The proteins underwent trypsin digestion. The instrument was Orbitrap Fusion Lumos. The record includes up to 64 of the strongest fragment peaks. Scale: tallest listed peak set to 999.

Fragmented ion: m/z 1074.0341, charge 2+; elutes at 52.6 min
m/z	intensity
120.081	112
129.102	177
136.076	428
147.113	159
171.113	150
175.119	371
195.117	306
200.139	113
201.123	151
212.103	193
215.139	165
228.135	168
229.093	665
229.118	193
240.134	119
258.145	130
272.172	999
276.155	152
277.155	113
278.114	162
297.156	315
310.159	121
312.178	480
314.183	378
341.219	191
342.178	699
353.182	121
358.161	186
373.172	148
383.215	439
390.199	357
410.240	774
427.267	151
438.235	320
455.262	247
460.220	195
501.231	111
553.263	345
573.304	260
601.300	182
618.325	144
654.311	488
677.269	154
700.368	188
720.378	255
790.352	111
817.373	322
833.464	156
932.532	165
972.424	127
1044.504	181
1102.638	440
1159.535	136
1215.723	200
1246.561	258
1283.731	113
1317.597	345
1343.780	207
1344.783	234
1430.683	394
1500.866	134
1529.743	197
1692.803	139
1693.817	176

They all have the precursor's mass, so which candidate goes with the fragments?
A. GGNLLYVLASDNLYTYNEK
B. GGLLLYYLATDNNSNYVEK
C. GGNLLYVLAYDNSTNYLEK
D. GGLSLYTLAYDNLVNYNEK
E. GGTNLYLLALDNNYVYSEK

Final answer: A, GGNLLYVLASDNLYTYNEK.

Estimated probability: 99%
Peaks accounted for: 129.102 = y1-H2O, 136.076 = imm(Y), 147.113 = y1, 200.139 = int. NL-CO, 228.135 = int. NL, 229.093 = b3, 258.145 = y2-H2O, 276.155 = y2, 277.155 = int. LY, 278.114 = int. YN, 314.183 = a4, 341.219 = int. NLL, 342.178 = b4, 373.172 = y3-NH3, 390.199 = y3, 427.267 = a5, 438.235 = b5-NH3, 455.262 = b5, 553.263 = y4, 601.300 = b6-NH3, 618.325 = b6, 654.311 = y5, 700.368 = b7-NH3, 817.373 = y6, 1044.504 = y8, 1159.535 = y9, 1246.561 = y10, 1317.597 = y11, 1430.683 = y12, 1529.743 = y13, 1692.803 = y14, 1693.817 = y14+i